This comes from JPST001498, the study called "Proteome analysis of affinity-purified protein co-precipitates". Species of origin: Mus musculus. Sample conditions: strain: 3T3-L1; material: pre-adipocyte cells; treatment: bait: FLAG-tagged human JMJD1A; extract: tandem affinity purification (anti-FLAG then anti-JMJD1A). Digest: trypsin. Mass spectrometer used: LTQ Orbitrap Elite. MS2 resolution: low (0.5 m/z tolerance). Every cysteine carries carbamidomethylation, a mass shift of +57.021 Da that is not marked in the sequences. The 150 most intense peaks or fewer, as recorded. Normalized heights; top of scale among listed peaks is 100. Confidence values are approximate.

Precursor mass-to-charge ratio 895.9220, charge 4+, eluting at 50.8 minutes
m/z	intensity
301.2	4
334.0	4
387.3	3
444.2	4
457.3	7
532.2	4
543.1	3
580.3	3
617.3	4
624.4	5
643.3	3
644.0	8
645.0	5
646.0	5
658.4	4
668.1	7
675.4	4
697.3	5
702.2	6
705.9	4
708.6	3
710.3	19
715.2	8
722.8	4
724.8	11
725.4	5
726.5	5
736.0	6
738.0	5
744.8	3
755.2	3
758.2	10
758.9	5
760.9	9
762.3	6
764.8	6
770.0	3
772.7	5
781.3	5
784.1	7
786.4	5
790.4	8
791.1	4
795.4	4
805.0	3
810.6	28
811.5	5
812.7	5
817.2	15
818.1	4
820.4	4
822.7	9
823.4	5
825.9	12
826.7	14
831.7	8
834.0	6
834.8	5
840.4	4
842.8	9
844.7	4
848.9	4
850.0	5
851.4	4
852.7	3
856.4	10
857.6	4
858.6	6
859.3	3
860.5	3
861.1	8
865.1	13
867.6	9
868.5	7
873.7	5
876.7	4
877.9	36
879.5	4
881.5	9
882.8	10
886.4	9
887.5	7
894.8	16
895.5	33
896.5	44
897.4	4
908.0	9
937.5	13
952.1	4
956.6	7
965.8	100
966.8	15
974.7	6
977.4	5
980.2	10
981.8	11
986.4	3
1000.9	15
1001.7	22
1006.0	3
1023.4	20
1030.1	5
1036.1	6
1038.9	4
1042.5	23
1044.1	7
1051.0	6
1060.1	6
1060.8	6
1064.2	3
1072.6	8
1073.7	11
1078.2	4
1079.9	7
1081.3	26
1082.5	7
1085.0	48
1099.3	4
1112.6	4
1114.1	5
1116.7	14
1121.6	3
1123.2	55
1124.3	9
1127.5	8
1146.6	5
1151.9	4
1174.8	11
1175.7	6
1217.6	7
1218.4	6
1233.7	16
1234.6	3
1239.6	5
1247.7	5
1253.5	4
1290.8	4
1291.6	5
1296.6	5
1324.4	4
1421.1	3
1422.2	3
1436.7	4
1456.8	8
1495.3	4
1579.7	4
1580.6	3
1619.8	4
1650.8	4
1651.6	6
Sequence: TLLEGEESRMSGECAPN(deam)VSVSVSTSHTTISGGGSR - 0.45; or TLLEGEESRMSGECAPNVSVSVSTSHTTISGGGSR picked at isotope +1 - 0.40; or something unlisted - 0.15
Protein match: Keratin, type II cytoskeletal 1 (KRT1, P04264); Species: Homo sapiens; Precursor neutral mass: 3579.659 Da
Matched peaks for the leading candidate: 1247.7 y13; 1619.8 y17; 810.6 y17^2; 965.8 y20^2 +PN(deam)V; 1001.7 y21^2 +A; 1081.3 y22^2 +C; 1174.8 y24^2 +GE; 856.4 y26^3 +MS; 937.5 y28^3 +SR; 980.2 y29^3 +E; 1023.4 y30^3 +E; 1123.2 y33^3 +LEG; 457.3 b4; 643.3 b6 +GE; 1146.6 b10; 1233.7 b11 +S; 710.3 b13^2 +GE; 1579.7 b14 +C; 790.4 b14^2; 1650.8 b15 +A; 825.9 b15^2; 981.8 b18^2 +PN(deam)V; 1042.5 y11-NH3 or y31^3; 1234.6 b11 isotope; 1580.6 b14 isotope